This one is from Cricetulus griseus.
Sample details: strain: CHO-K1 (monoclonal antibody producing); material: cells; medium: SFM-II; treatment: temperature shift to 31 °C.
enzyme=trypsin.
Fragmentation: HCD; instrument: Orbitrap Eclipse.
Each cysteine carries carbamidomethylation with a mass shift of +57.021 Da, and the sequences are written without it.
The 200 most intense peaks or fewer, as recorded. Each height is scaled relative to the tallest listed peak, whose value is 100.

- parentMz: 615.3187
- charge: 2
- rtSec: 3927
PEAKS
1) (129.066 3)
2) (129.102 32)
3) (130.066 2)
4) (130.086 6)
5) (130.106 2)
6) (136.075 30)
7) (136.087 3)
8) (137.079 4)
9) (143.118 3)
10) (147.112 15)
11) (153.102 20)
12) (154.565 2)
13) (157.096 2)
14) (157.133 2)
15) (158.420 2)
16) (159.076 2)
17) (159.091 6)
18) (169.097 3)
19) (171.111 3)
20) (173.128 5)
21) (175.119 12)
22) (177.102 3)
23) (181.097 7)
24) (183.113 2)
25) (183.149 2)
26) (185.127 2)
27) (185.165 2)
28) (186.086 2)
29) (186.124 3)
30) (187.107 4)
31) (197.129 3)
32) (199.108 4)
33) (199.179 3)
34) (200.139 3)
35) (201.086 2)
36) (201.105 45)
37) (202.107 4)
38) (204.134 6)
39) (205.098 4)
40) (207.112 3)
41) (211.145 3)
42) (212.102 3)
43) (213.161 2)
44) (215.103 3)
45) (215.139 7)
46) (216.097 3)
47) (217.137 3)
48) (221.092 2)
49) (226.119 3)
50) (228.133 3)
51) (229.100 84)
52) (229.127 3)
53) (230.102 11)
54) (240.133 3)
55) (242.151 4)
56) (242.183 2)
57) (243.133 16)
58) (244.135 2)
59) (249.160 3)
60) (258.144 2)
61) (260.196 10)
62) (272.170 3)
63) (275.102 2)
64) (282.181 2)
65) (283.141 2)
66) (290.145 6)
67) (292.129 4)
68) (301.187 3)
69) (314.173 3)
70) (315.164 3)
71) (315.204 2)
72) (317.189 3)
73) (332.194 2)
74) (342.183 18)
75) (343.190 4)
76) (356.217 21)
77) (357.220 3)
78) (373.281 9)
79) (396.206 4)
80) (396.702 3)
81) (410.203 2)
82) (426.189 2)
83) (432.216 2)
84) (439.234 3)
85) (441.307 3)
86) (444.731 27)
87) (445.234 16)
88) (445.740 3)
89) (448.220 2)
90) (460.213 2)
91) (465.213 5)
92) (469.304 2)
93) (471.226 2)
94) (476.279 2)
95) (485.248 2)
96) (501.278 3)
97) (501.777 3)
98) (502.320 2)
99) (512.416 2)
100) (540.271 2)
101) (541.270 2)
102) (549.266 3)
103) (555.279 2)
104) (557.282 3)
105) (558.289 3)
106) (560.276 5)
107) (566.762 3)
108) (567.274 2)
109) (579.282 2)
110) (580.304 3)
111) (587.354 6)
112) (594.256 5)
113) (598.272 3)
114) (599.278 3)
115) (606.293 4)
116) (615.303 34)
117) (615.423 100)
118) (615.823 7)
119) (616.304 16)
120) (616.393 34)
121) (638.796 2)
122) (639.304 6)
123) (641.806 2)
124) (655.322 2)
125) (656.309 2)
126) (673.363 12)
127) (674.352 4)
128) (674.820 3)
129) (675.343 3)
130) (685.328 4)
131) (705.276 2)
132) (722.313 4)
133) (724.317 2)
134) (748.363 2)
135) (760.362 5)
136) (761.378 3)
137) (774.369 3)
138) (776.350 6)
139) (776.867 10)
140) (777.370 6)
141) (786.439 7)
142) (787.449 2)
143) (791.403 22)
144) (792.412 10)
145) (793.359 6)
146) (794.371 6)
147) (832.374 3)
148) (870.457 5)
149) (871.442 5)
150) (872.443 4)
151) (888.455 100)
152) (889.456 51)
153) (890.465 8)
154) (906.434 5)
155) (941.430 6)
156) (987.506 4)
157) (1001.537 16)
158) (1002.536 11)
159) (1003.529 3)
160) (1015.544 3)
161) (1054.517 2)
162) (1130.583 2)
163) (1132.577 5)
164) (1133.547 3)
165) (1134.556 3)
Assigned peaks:
m/z 129.102: y1-H2O
m/z 130.086: y1-NH3
m/z 130.106: y1-H2O 13C
m/z 147.112: y1
m/z 183.149: int(LP-CO)
m/z 186.086: int(QG)
m/z 186.124: y2-H2O
m/z 187.107: y2-NH3
m/z 201.105: a2
m/z 202.107: a2 13C
m/z 204.134: y2
m/z 211.145: int(LP)
m/z 212.102: int(PN)
m/z 216.097: int(NT)
m/z 229.100: b2
m/z 230.102: b2 13C
m/z 315.164: y3-NH3
m/z 332.194: y3
m/z 342.183: b3
m/z 343.190: b3 13C
m/z 396.206: y7(2+)
m/z 410.203: int(PPNT)
m/z 439.234: b4
m/z 444.731: y8(2+)
m/z 445.234: y8(2+) 13C
m/z 445.740: y8(2+) 13C2
m/z 501.278: y9(2+)
m/z 501.777: y9(2+) 13C
m/z 580.304: y5
m/z 685.328: int(PPNTFQ)
m/z 774.369: y7-NH3
m/z 791.403: y7
m/z 792.412: y7 13C
m/z 888.455: y8
m/z 889.456: y8 13C
m/z 890.465: y8 13C2
m/z 1001.537: y9
m/z 1002.536: y9 13C
m/z 1132.577: y10
Peptide: PMLPPNTFQGK, 99%
Calculated mass: 1228.6274 Da | Error: -3.7 ppm | Backbone bonds with an ion: 8 of 10 | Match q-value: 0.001 | Stretches of unproven order: P5-N6, T7-F8